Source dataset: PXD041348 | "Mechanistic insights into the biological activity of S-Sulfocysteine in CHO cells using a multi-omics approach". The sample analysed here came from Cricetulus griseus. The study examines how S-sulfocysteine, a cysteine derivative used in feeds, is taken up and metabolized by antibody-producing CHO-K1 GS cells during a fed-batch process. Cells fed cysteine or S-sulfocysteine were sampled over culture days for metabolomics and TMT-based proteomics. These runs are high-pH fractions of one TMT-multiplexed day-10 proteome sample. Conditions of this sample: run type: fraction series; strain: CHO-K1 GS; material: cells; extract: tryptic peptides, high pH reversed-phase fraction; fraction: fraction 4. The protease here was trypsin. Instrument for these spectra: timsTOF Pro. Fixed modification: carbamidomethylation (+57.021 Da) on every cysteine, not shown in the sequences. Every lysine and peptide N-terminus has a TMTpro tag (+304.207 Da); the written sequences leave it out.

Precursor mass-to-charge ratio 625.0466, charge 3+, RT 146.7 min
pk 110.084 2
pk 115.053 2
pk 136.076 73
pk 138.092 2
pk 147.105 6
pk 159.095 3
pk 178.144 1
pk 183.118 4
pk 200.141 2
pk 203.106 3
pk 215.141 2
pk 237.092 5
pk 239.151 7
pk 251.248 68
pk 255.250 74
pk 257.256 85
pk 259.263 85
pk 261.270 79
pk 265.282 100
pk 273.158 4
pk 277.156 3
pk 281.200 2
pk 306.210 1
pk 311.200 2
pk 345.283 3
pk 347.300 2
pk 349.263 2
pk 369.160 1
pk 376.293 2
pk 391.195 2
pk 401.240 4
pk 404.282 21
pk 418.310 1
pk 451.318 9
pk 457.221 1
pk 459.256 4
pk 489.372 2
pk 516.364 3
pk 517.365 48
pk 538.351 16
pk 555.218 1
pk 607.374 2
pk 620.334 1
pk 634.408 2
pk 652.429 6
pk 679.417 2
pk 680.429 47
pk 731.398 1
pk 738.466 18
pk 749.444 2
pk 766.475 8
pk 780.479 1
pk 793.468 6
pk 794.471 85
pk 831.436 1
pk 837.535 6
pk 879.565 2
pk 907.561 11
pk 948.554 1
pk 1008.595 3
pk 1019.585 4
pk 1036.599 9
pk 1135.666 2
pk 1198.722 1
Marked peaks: [(451.32, "y1"), (538.35, "y2"), (738.47, "y4"), (837.54, "y5"), (404.28, "b1"), (517.37, "b2"), (680.43, "b3"), (794.47, "b4"), (907.56, "b5"), (1036.60, "b6"), (1135.67, "b7"), (607.37, "y3-H2O"), (489.37, "a2"), (652.43, "a3"), (766.48, "a4"), (879.57, "a5"), (391.20, "internal LYN"), (136.08, "imm(Y)")]
Potential peptides:
  VLYNLEVLSSK | 99%
PTMs: only the fixed ones; Theoretical neutral mass: 1872.1217 Da; Precursor mass error: -2.0 ppm; Intensity explained: 38%; Cleavages seen: 9 of 10; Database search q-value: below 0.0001